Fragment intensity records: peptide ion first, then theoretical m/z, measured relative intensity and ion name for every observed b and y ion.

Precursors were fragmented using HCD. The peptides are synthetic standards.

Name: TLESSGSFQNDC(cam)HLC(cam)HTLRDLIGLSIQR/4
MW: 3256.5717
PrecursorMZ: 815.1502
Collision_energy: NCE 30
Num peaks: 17
175.119 19 y1
215.139 100 b2
344.182 17 b3
431.214 6 b4
673.399 13 y6
692.917 5 y12 2+
774.392 13 y19 3+
817.078 11 y20 3+
841.462 19 y14 2+
866.101 18 y21 3+
898.004 6 y15 2+
914.118 25 y23 3+
943.129 34 y24 3+
972.140 49 y25 3+
1015.154 51 y26 3+
1046.549 18 y17 2+
1161.084 11 y19 2+

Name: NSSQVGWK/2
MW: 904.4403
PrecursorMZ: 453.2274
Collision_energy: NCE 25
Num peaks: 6
147.113 23 y1
352.690 9 y6 2+
396.206 7 y7 2+
617.341 18 y5
704.373 100 y6
791.405 61 y7

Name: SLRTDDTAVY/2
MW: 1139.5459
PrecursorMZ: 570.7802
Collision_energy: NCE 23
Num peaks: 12
182.081 39 y1
201.123 1 b2
281.150 25 y2
352.187 1 y3
395.190 2 b7 2+
430.709 20 b8 2+
480.243 15 b9 2+
688.326 2 b6
789.374 6 b7
860.411 100 b8
940.437 1 y8
959.479 47 b9

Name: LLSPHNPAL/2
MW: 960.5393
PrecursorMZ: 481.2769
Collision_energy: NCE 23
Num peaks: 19
132.102 11 y1
203.139 2 y2
227.175 53 b2
300.192 7 y3
314.207 11 b3
331.685 2 b6 2+
368.193 6 y7 2+
380.211 3 b7 2+
414.235 3 y4
415.730 26 b8 2+
424.735 6 y8 2+
548.319 2 b5
551.294 25 y5
648.346 22 y6
662.362 9 b6
735.378 100 y7
759.415 1 b7
830.452 17 b8
848.462 15 y8

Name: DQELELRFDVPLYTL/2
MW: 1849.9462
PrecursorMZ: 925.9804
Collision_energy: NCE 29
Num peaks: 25
132.102 7 y1
233.150 38 y2
244.093 19 b2
373.135 12 b3
396.213 16 y3
486.219 4 b4
516.261 2 b8 2+
573.775 5 b9 2+
606.350 39 y5
615.262 2 b5
623.309 7 b10 2+
671.836 14 b11 2+
705.418 2 y6
728.378 5 b12 2+
884.447 8 b7
1031.516 8 b8
1123.615 3 y9
1146.543 100 b9
1236.699 4 y10
1245.611 100 b10
1342.664 2 b11
1365.741 3 y11
1455.748 44 b12
1478.825 3 y12
1618.811 13 b13

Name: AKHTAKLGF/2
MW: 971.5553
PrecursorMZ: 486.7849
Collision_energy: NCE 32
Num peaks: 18
166.086 19 y1
200.139 30 b2
223.108 24 y2
319.193 16 b6 2+
336.192 5 y3
337.198 8 b3
375.735 5 b7 2+
387.219 100 y7 2+
404.245 5 b8 2+
438.246 14 b4
451.266 12 y8 2+
464.287 11 y4
509.283 5 b5
535.324 16 y5
636.372 36 y6
637.378 12 b6
750.462 5 b7
773.430 40 y7

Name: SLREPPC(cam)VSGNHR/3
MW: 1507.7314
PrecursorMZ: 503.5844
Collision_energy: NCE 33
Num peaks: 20
175.119 18 y1
201.123 6 b2
243.637 2 b4 2+
285.641 13 y5 2+
292.164 26 b5 2+
340.690 31 b6 2+
357.224 2 b3
420.705 14 b7 2+
426.221 4 y3
483.242 28 y4
486.267 21 b4
512.243 2 y9 2+
570.274 100 y5
583.320 36 b5
654.815 6 y11 2+
669.343 42 y6
829.373 14 y7
840.403 36 b7
926.426 3 y8
939.472 2 b8

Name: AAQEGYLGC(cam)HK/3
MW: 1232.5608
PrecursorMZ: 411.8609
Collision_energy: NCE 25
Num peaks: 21
136.074 28 Imm-Y
143.081 62 b2
147.113 9 y1
251.116 6 y4 2+
271.140 7 b3
284.172 11 y2
307.658 17 y5 2+
389.189 7 y6 2+
400.183 4 b4
417.700 43 y7 2+
444.202 8 y3
457.204 4 b5
482.221 48 y8 2+
501.224 100 y4
546.251 60 y9 2+
581.769 70 y10 2+
614.308 53 y5
620.267 7 b6
777.371 9 y6
834.393 39 y7
963.435 23 y8

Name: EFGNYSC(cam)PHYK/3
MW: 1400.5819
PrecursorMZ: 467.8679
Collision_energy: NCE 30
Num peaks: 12
147.113 49 y1
272.648 7 y4 2+
310.176 41 y2
352.663 21 y5 2+
396.179 16 y6 2+
447.235 30 y3
477.711 33 y7 2+
544.288 100 y4
563.243 17 y9 2+
704.318 31 y5
791.350 57 y6
954.414 19 y7

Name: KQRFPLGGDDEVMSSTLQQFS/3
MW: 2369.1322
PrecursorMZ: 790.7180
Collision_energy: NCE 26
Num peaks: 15
106.050 8 y1
253.118 60 y2
381.177 15 y3
500.272 5 b9 2+
509.235 5 y4
557.786 6 b10 2+
622.307 10 b11 2+
671.841 31 b12 2+
737.361 38 b13 2+
780.877 20 b14 2+
824.393 14 b15 2+
874.917 58 b16 2+
931.459 82 b17 2+
995.489 88 b18 2+
1059.518 100 b19 2+

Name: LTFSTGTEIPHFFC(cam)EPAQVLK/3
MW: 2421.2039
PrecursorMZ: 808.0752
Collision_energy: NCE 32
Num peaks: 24
147.113 33 y1
215.139 55 b2
244.166 9 y4 2+
260.197 27 y2
359.265 16 y3
487.324 8 y4
655.414 51 y6
688.345 23 y11 2+
736.871 86 y12 2+
784.456 8 y7
793.413 8 y13 2+
857.935 7 y14 2+
908.459 9 y15 2+
936.969 27 y16 2+
944.487 19 y8
968.451 6 b17 2+
987.493 28 y17 2+
1031.009 39 y18 2+
1091.555 41 y9
1104.543 25 y19 2+
1155.067 6 y20 2+
1238.624 35 y10
1375.683 12 y11
1472.735 100 y12

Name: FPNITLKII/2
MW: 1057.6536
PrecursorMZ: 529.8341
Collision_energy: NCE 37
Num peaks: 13
132.102 77 y1
245.128 62 b2
245.186 100 y2
359.171 70 b3
373.281 53 y3
464.287 4 b8 2+
472.255 35 b4
486.365 18 y4
573.303 28 b5
587.413 28 y5
686.387 30 b6
700.497 12 y6
911.592 8 y8